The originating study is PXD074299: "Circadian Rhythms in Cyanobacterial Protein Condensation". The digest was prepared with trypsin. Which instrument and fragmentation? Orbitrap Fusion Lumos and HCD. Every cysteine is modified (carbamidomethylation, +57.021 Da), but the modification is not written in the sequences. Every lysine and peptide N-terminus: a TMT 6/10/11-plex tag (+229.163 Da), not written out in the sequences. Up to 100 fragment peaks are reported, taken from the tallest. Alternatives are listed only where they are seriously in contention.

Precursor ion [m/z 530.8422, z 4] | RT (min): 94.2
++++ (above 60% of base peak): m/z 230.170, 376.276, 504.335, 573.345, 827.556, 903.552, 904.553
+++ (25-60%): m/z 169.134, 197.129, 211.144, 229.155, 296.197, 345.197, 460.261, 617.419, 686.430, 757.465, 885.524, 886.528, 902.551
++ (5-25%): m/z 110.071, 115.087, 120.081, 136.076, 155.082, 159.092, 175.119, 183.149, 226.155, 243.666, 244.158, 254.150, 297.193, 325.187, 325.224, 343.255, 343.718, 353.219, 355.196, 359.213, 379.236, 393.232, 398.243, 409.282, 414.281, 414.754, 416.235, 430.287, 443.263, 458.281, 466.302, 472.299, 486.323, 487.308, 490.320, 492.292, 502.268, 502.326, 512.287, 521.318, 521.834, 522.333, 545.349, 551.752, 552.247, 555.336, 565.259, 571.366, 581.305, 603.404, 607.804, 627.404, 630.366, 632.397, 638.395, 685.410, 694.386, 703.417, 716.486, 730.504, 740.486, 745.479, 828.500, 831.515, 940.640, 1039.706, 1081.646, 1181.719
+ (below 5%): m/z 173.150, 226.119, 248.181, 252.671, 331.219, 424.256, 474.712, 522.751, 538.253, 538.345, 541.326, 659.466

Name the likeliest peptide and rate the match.
ETLIAAGPVVLPLLQK
Reliability: 0.99

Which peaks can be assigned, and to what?
504.34 = y2 | 573.35 = b3 | 376.28 = y1 | 230.17 = cleaved tag | 827.56 = y5 | 686.43 = b4 | 886.53 = b7 isotope | 885.52 = b7 | 757.47 = b5 | 617.42 = y3 | 296.20 = int(PVV) | 460.26 = b2 | 254.15 = int(GPV) | 487.31 = y2-NH3 | 414.28 = y5^2 | 828.50 = b6 | 545.35 = a3 | 940.64 = y6 | 244.16 = y2-NH3^2 | 730.50 = y4 | 359.21 = b1 | 409.28 = int(PVVL) | 325.19 = int(AGPV) | 1081.65 = b9 | 353.22 = int(GPVV) | 1039.71 = y7 | 555.34 = b3-H2O | 486.32 = y2-H2O | 252.67 = y2^2 | 226.12 = int(AGP) | 331.22 = a1

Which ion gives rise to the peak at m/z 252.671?
The peak at m/z 252.671 is y2^2: the last 2 residues (QK), charge 2+.

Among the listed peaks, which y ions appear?
y1, y2, y3, y4, y5, y6 and y7.

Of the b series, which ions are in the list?
b1, b2, b3, b4, b5, b6, b7 and b9.

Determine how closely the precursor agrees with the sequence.
The calculated m/z equals 530.8419; accordingly, the error equals +0.5 ppm.